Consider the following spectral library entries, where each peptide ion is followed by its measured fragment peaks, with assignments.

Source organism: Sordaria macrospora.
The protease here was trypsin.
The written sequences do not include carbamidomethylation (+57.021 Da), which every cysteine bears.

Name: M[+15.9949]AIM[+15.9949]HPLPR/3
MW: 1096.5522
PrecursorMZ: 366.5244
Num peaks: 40
84.0810 119
86.0967 939 immonium L/I
110.0714 346 immonium H
120.0813 54
126.4648 39
127.0867 41
129.1021 195
136.0756 165
157.1335 50
159.0917 94
170.0599 184
173.1284 125
175.1189 212 y1
180.1020 45
183.1490 167 int(PL-CO)
185.1651 229
191.0843 90 a2
196.6255 133
211.1448 45 int(PL)
221.1040 44
241.6577 285 y4++
255.1454 136 y2-NH3
262.6359 55
272.1714 999 y2
310.1855 47 y5++
323.8583 135
383.7038 54 y6++
385.2548 136 y3
387.2121 57
409.2327 49
411.2234 54
415.2009 90 b4-CH4SO
443.2225 42
450.2463 81
482.3080 969 y4
522.3136 70
619.3619 145 y5
650.3679 51
651.3715 132
712.3792 59
ID confidence: 0.99

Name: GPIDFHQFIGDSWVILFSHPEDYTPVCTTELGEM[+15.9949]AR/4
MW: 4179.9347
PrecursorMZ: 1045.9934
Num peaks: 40
327.1120 87
345.1221 59
357.1594 177 int(PVC)
393.1912 102 y3
515.2573 403 y5-CH4SO
522.2334 163 y4
579.2551 999 y5
628.3425 231 y6-CH4SO
667.3196 136 b6
692.3386 605 y6
757.3835 167 y7-CH4SO
795.3770 139 b7
821.3821 415 y7
858.4322 191 y8-CH4SO
922.4298 421 y8
942.4563 82 b8
959.4881 126
960.4791 63
1023.4764 377 y9
1055.5315 231 b9
1074.4893 119
1119.5077 250 y10-CH4SO
1183.5049 496 y10
1185.5312 149
1227.5732 79 b11
1270.6035 68
1315.6219 156 y12-CH4SO
1379.6221 423 y12
1380.1427 93
1599.7661 110 b14
1712.8462 80 b15
1713.8322 107
2197.0591 89
2538.1931 220 b22
2701.2666 275 b23
2774.2888 61
2784.2756 945
2802.2842 953
2998.3884 430
3158.4277 61
ID confidence: 0.99

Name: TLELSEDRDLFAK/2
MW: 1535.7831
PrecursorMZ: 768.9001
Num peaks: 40
120.0787 199 immonium F
129.1025 265 y1-H2O
130.0863 162 y1-NH3
147.1127 317 y1
187.1442 999 a2
200.1389 65 y2-H2O
215.1387 570 b2
218.1496 389 y2
243.1341 68 int(LE)
344.1811 369 b3
365.2170 148 y3
456.2554 81
478.3001 183 y4
597.3160 113 y10++
661.8332 191 y11++
716.3215 37
718.3723 65 y12++
749.4335 175 y6
759.8947 73 prec-H2O++
864.4531 118 y7
952.4346 34
993.5042 113 y8
1047.5052 53
1059.4967 387 b9
1062.5164 68 y9-H2O
1080.5337 632 y9
1105.5208 63
1144.5859 70 a10
1172.5795 345 b10
1175.5940 59 y10-H2O
1176.5754 126
1193.6177 453 y10
1194.5795 75
1291.6362 168
1304.6499 156 y11-H2O
1319.6482 452 b11
1322.6582 545 y11
1362.6887 142 a12
1390.6865 324 b12
1408.6959 74
ID confidence: 0.99